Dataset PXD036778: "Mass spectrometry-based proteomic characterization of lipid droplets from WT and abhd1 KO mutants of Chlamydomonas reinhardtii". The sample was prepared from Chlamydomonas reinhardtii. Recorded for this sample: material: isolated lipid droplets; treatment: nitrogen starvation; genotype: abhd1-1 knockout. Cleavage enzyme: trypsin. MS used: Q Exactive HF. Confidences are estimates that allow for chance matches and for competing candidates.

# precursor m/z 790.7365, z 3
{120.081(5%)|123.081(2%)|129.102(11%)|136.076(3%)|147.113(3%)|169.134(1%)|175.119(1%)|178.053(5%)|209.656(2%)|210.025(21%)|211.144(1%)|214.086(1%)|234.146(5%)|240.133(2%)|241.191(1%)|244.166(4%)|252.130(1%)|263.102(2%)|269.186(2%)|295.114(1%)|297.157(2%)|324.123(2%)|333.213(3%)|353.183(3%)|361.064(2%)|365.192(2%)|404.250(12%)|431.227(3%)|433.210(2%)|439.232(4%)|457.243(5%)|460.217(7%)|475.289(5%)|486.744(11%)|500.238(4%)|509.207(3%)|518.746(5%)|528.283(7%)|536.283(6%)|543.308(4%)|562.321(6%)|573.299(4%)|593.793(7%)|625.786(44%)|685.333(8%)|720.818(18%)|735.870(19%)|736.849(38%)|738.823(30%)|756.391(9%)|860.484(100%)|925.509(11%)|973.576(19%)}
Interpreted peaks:
y1 147.113
y2 234.146
y3 333.213
y4 404.250
y5 475.289
y6 562.321
y10 860.484
y11 973.576
b4 500.238
b8^2 518.746
b10^2 625.786
y1-H2O 129.102
b3-H2O 353.183
DF internal 263.102
FM(ox) internal 295.114
FM(ox)VD internal 509.207
imm F 120.081
Candidate: (ac)-AKEEKNFM(ox)VDFLAGGLSAAVSK
Confidence: 0.99
Modifications: acetylation on the N-terminus and oxidation on M8
Monoisotopic mass: 2369.1937 Da
Precursor error: -2.5 ppm
Intensity explained: 48%
Organism: Chlamydomonas reinhardtii
Neutral mass: 2369.188 Da
Order not fixed by the main ion series: A1-E4, K5-M8, V9-D10, A13-L16